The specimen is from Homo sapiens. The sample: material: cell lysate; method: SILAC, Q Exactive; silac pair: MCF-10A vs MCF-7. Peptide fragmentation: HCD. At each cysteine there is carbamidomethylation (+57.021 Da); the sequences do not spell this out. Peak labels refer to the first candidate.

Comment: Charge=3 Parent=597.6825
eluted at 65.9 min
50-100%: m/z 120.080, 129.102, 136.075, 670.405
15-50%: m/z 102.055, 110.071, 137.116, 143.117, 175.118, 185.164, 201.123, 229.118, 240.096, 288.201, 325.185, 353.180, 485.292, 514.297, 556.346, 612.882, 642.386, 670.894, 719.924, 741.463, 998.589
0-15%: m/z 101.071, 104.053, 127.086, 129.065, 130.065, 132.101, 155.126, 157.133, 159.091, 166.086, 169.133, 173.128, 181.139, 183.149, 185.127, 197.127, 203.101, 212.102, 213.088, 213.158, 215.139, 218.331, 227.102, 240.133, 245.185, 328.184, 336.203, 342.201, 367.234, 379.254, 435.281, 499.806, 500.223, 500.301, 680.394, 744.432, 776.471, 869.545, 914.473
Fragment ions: imm(Q) 101.071, imm(E) 102.055, y1 175.118, a2 212.102, b2 240.096, y2 288.201, a3 325.185, internal LVD 328.184, internal DII 342.201, b3 353.180, y7²⁺ 435.281, y8²⁺ 499.806, y4 514.297, y9²⁺ 556.346, y10²⁺ 612.882, y5 642.386, y11²⁺ 670.405, y12²⁺ 719.924, y6 741.463, y13²⁺ 776.471, y7 869.545, y8 998.589
Sequence: (pyro)-QQLVDIIEKVKPEIR
Conf.: almost certain
Chemical formula: C81H139N21O24; Mass error: -2.5 ppm; Bonds covered: 12 of 14; Organism: Homo sapiens; Residues whose order the peaks leave open: Q1-Q2, P12-E13